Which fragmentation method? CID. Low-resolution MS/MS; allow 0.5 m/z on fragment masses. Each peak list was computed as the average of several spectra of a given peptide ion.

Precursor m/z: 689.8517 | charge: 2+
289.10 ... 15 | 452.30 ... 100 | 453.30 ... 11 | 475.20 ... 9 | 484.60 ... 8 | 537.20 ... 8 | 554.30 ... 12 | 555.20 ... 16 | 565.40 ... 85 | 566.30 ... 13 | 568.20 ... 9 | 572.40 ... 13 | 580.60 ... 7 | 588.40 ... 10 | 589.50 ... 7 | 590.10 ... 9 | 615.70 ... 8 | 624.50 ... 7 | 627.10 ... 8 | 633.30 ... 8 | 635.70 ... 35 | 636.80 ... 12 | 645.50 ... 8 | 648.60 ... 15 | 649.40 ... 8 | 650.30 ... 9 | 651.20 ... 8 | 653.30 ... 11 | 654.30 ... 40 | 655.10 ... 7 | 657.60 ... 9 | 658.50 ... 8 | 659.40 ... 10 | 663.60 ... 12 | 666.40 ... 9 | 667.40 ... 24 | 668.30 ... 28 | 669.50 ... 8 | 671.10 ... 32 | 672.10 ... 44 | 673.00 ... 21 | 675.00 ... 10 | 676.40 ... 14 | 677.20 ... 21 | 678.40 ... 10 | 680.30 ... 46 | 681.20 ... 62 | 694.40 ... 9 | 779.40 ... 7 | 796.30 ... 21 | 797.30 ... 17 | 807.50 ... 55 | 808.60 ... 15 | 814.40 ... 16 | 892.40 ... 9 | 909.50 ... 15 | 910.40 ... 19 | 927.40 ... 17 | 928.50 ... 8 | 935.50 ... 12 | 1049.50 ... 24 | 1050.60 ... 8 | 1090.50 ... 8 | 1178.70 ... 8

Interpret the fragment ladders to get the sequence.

For the precursor at m/z 689.8517 in charge state 2+, the neutral mass is 1377.689 Da.

The y series is read from the C-terminus and starts from water plus a proton (19.018):
y2 289.10: +270.08 = possibly N + R (order not shown)
y3 452.30: +163.20 = Y
y4 565.40: +113.10 = L/I
y5 694.40: +129.00 = E
y6 807.50: +113.10 = L/I
y7 935.50: +128.00 = K/Q
y8 1049.50: +114.00 = N
y9 1178.70: +129.20 = E
Beyond the last y ion, up to the whole peptide (MH+): 200.00 = possibly A + E, or C + P, or L/I + S, or T + V (order not shown)

Series: b; read from: N-terminus; start: a proton (1.007):
b(n) 572.40: +571.39 = a gap that this step does not resolve
b(n) 814.40: +242.00 = possibly E + L/I, or K/Q + N (order not shown)
b(n) 927.40: +113.00 = L/I
b(n) 1090.50: +163.10 = Y
Taking water and the last b ion from MH+ leaves 270.19 = possibly N + R (order not shown)

Reading, N- to C-terminus: [200.00 Da]EN(K/Q)LELY[270.08 Da] (unresolved stretches are given as masses). Any L could be I.

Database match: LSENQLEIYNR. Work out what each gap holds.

- LS: calculated 200.116, observed 200.00
- NR: calculated 270.144, observed 270.08
Peptide mass: 1377.689 Da (calculated).

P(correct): 99%
Matched peaks:
452.30  y3
565.40  y4
681.20  precursor-18^2+
807.50  y6
668.30  b6-17
667.40  b6-18
1049.50  y8
796.30  b7-18
910.40  b8-17
927.40  b8
555.20  b5-17
814.40  b7
808.60  y6 13C
289.10  y2
909.50  b8-18
676.40  y5-18
566.30  y4 13C
572.40  b5
935.50  y7
554.30  b5-18
453.30  y3 13C
694.40  y5
1178.70  y9
633.30  y10^2+
928.50  b8 13C
1050.60  y8 13C
1090.50  b9
624.50  y10-18^2+